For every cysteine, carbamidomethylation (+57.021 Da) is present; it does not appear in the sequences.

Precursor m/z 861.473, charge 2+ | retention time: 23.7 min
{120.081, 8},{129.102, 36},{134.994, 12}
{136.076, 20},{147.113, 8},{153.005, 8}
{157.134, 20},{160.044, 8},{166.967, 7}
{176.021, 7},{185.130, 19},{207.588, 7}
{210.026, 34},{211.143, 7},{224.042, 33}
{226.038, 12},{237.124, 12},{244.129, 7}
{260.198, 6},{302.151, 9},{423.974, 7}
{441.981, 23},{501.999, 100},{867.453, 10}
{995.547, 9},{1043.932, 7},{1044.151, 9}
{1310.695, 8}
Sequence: AILNTDVKSYDEIIK
Conf.: 0.90
Formula: C77H128N18O26
Backbone bonds with an ion: 6 of 14
Neutral mass: 1720.931 Da
Order taken from the database: A1-I2, L3-N4, T5-V7, S9-I13
Identified fragments:
y1-H2O	129.102
immonium Y	136.076
y1	147.113
a2	157.134
b2	185.130
y2	260.198
y7	867.453
y8	995.547
y11	1310.695

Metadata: The sample was digested using trypsin. MS/MS on Q Exactive HF, fragmentation by HCD.